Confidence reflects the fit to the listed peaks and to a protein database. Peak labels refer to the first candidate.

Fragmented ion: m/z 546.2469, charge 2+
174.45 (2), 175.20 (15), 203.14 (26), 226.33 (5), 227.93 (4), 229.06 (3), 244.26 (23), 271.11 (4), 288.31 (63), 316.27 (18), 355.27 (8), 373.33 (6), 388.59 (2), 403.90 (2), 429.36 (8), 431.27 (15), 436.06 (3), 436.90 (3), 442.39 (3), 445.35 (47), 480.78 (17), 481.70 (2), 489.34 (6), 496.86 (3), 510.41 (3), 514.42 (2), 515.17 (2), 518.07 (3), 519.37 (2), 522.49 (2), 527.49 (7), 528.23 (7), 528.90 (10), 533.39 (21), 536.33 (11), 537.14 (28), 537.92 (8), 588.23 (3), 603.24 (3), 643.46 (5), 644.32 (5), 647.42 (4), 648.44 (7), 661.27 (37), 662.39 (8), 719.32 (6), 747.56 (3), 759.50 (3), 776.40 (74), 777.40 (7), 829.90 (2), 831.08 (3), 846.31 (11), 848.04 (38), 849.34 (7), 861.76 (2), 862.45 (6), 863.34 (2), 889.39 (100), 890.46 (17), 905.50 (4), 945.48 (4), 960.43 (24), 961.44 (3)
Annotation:
| m/z | ion |
|---|---|
| 244.26 | y2+ |
| 373.33 | y3+ |
| 533.39 | y4+ |
| 661.27 | y5+ |
| 776.40 | y6+ |
| 889.39 | y7+ |
| 445.35 | y7++ |
| 960.43 | y8+ |
| 480.78 | y8++ |
| 203.14 | b2+ |
| 316.27 | b3+ |
| 431.27 | b4+ |
| 719.32 | b6+ |
| 945.48 | b8+ |
| 355.27 | y3-H2O+ |
| 643.46 | y5-H2O+ |
| 644.32 | y5-NH3+ |
| 175.20 | a2+ |
| 288.31 | a3+ |
| 537.14 | prec-H2O++ |
| 662.39 | y5+ isotope |
| 777.40 | y6+ isotope |
| 890.46 | y7+ isotope |
| 961.44 | y8+ isotope |
Possible peptides:
- MALDQC[Carbamidomethyl]EPK (0.99)
Elemental formula: C44H74N12O16S2
Precursor mass error: +0.5 ppm
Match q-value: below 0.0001
Stretches of unproven order: none

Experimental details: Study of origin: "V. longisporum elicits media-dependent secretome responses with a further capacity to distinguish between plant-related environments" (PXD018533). Material from Verticillium longisporum was analysed. The study compares the secreted proteins (exoproteome) of the vascular plant pathogen Verticillium longisporum grown in different media, including non-plant media, pectin-rich simulated xylem medium and xylem sap extracted from Brassica napus. Pre-grown mycelium was shifted into each medium for four days, and supernatant proteins were analysed by gel-based label-free LC-MS/MS. The sample: strain: Vl43; material: culture supernatant (exoproteome); medium: simulated xylem medium; time: 4 days in test medium after 4 days pre-culture. The protease here was trypsin. Instrument: LTQ Orbitrap Velos, CID. Fragment masses are of low resolution, good to about 0.5 m/z.